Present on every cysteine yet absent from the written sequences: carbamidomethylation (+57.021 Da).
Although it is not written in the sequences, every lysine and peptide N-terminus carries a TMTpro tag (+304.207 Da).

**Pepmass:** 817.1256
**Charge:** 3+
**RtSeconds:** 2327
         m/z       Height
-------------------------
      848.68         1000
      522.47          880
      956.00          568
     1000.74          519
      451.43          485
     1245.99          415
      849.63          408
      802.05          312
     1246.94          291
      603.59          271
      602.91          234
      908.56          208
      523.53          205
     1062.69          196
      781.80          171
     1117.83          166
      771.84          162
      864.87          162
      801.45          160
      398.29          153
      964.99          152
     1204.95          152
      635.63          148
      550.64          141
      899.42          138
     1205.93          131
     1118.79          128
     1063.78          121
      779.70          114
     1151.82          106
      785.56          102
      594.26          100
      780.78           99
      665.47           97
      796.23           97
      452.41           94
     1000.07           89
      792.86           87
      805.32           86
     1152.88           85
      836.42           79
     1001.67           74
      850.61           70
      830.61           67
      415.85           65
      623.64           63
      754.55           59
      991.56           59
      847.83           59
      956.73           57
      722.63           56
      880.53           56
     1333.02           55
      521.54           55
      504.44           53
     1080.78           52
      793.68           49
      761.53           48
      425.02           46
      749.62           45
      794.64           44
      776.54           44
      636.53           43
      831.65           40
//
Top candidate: AQASSVPTAQPQAEGSLAK (99%)
Elemental formula: C93[13C]14H179N25[15N]4O35
Precursor error: +3.3 ppm
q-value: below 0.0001
Order not fixed by the main ion series: A1-Q2, A3-S5, P7-A9, P11-A13
Peak identities: y1 = 451.43 | y1 13C = 452.41 | b2 = 504.44 | y2 = 522.47 | y2 13C = 523.53 | b9-H2O^2 = 550.64 | y9-H2O^2 = 594.26 | y9^2 = 602.91 | b10^2 = 623.64 | y3 = 635.63 | y3 13C = 636.53 | y4 = 722.63 | b5 = 749.62 | y5-H2O = 761.53 | b13^2 = 771.84 | y5 = 779.70 | y13-H2O^2 = 792.86 | y13^2 = 801.45 | b6-H2O = 830.61 | b14^2 = 836.42 | b6 = 848.68 | b6 13C = 849.63 | b15^2 = 864.87 | b16-H2O^2 = 899.42 | b17-H2O^2 = 956.00 | b17^2 or y17-H2O^2 = 964.99 | b18^2 = 1000.07 | b9 = 1117.83 | b9 13C = 1118.79 | y9 = 1204.95 | y9 13C = 1205.93 | b10 = 1245.99 | b10 13C = 1246.94 | y10 = 1333.02

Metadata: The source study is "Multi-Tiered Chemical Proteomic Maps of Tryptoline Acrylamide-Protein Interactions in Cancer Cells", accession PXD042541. Species sampled: Homo sapiens. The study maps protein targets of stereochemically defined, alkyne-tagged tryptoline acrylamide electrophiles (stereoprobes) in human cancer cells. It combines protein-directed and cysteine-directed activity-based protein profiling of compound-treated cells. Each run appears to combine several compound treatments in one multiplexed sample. Human cancer cells treated with alkynylated stereoprobes; labelled proteins enriched and analysed by multiplexed chemoproteomic LC-MS/MS on Orbitrap Fusion/Eclipse. Sample conditions: strain: Ramos; material: cells. Enzyme: trypsin. These are CID spectra. Fragment masses are of low resolution, good to about 0.5 m/z.